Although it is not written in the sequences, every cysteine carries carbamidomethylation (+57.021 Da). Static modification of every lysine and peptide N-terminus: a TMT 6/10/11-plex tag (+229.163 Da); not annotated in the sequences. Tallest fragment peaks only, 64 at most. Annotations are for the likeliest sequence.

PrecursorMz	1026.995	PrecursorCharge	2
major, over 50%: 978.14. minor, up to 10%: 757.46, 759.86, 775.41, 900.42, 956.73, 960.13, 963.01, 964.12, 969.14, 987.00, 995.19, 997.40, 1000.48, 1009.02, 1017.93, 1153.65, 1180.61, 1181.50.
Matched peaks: y8 775.41, b10-98 1180.61, parent-98^2+ 978.14, b10-98 iso1 1181.50
Ranking: {"AGALMARPNS[+79.9663]PQSSGSGR": "about even, 55%"}

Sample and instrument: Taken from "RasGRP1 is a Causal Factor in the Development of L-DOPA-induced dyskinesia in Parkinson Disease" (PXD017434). Origin (species): Mus musculus. Experimental condition: material: striatum; treatment: L-DOPA; extract: phosphopeptide enrichment (Fe-NTA). Proteins were digested with trypsin. Instrument: Orbitrap Fusion, CID. Low-resolution MS/MS; allow 0.5 m/z on fragment masses.